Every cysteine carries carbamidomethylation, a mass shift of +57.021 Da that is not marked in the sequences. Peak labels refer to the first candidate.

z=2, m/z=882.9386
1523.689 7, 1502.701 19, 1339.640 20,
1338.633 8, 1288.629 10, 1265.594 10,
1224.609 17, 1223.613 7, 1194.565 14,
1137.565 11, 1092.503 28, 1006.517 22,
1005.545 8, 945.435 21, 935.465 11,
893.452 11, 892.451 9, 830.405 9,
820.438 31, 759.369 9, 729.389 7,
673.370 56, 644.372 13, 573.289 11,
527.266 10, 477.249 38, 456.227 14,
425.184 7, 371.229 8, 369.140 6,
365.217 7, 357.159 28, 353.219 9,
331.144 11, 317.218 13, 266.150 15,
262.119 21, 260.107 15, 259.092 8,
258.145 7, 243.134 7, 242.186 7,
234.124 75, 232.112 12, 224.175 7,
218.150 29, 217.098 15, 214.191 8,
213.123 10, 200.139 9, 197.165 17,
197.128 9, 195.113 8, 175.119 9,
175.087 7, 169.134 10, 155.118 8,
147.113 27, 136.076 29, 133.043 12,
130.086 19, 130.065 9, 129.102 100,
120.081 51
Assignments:
imm. F 120.081
y(1)-H2O 129.102
y(1)-NH3 130.086
imm. C(cam) 133.043
y(1) 147.113
internal-PV-CO 169.134
internal-PV 197.128
y(2)-H2O 200.139
a(2) 214.191
y(2) 218.150
b(2)-H2O 224.175
internal-VC-CO 232.112
b(2) 242.186
internal-IE 243.134
internal-EE 259.092
internal-VC 260.107
y(3) 317.218
internal-CVA 331.144
b(3)-H2O 353.219
internal-PVC 357.159
b(3) 371.229
internal-PVCV 456.227
y(4) 477.249
internal-PVCVA 527.266
y(6) 673.370
b(7) 759.369
y(7) 820.438
b(8) 830.405
y(8) 935.465
b(9) 945.435
b(10) 1092.503
y(11) 1194.565
y(12) 1265.594
b(12) 1288.629
y(14) 1523.689
Possible sequences:
1) KIEEAGMADFPVCVAK	99%
Chemical formula: C77H125N19O24S2
Theoretical neutral mass: 1763.8586 Da
Mass error: +2.3 ppm
Share of listed intensity explained: 62%
Bond coverage: 12 of 15
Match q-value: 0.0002
Protein match: Formate--tetrahydrofolate ligase (fhs, Q73RR6)
Residues: 472-487
Organism: Treponema denticola
Observed mass: 1763.863 Da
Probable second peptide in the scan: NFYDSMLYRPAEEK (2+, m/z 881.91): b(2) 262.119, b(3) 425.184, y(5) 573.289, y(6) 729.389, y(7) 892.451, y(10) 1223.613, y(11) 1338.633

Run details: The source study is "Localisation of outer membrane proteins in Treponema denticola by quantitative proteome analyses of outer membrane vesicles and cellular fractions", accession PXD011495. Sampled organism(s): Treponema denticola ATCC 35405. Conditions of this sample: strain: ATCC 35405. Proteins were proteolysed with trypsin. Data acquired on Q Exactive.